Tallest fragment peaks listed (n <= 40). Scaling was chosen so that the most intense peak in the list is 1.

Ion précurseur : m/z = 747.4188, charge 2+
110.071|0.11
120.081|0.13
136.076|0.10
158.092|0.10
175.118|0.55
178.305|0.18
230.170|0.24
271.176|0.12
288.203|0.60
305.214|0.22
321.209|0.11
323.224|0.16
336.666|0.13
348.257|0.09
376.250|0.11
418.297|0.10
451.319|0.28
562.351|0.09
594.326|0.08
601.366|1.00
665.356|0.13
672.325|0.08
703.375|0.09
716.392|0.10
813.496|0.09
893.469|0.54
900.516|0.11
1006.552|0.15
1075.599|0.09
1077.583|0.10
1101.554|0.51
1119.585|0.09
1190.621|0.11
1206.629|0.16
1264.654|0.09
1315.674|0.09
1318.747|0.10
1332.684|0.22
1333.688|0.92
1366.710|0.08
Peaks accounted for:
- 158.092: y1-NH3
- 175.118: y1
- 271.176: y2-NH3
- 288.203: y2
- 305.214: cleaved tag
- 348.257: a1
- 376.250: b1
- 594.326: b2
- 601.366: y5
- 665.356: b3
- 716.392: y6
- 893.469: b5
- 900.516: y8
- 1006.552: b6
- 1077.583: b7
- 1101.554: y9-NH3
- 1206.629: b8
Possible sequences:
* (+304.21)-AW(+31.99)ALDIAELR, probability 90%
Modified residues: a TMTpro tag on the N-terminus and dioxidation on W2
Molecular formula: C61[13C]7H109N15[15N]2O20
Error: +1.3 ppm
Organism: Mus musculus
Order not fixed by the main ion series: none

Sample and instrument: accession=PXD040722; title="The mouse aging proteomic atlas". The biological material was derived from Mus musculus. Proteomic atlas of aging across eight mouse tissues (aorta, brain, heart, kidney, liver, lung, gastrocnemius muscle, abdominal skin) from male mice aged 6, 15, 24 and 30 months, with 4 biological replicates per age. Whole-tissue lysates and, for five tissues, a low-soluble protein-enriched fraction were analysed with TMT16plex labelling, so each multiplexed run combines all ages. Experimental condition: strain: C57BL/6J; genotype: wild type; mixed in run: ages 6, 15, 24 and 30 months. enzyme=trypsin. Source instrument: Orbitrap Fusion Lumos.